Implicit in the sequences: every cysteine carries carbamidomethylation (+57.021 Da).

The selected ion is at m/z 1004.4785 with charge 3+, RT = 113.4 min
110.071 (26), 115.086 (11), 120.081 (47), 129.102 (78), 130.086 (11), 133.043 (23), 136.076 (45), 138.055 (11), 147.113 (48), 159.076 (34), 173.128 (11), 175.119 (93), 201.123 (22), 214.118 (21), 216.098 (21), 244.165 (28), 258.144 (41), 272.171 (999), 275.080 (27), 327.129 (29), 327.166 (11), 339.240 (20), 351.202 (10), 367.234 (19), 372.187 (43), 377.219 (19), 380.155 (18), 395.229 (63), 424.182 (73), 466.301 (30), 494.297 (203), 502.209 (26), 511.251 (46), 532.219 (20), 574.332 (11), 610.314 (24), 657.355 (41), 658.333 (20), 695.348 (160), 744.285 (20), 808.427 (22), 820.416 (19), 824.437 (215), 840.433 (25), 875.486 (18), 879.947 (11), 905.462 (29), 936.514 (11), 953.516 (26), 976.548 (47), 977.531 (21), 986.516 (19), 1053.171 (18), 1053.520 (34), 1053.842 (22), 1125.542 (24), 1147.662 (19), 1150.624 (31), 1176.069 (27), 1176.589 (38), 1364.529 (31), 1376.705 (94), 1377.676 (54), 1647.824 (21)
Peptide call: TGVNCETSCVQQPPCFPLKIPPNDPR
ID confidence: 0.90
Modified residues: only the fixed ones
Monoisotopic mass: 3010.4099 Da
Explained intensity: 59%
Precursor neutral mass: 3010.414 Da
Stretches of unproven order: T1-G2, S8-Q12, P13-L18, P21-D24
Annotation:
y_1	175.119
y_2	272.171
y_6	695.348
y_7	808.427
y_8	936.514
y_14²⁺	824.437
y_19²⁺	1125.542
y_20²⁺	1176.069
b_2	159.076
b_3	258.144
b_4	372.187
b_5	532.219
y_15-NH3²⁺	879.947
b_7-H2O	744.285
int(VN)	214.118
int(NC)	275.080
int(PND)	327.129
int(PLK)	339.240
int(PPND)	424.182
int(PPCF)	502.209
imm F	120.081
imm C(cam)	133.043

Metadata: Source species: Homo sapiens. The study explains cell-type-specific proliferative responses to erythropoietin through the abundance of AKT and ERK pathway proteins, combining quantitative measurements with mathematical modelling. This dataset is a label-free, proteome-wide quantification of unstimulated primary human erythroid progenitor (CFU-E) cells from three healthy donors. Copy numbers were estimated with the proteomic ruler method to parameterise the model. The sample: strain: primary erythroid progenitor (CFU-E) cells; material: whole cell lysate; clinical group: healthy donor; treatment: unstimulated, growth factor deprived; method: label-free LC-MS/MS, Q Exactive. Fragmentation: HCD.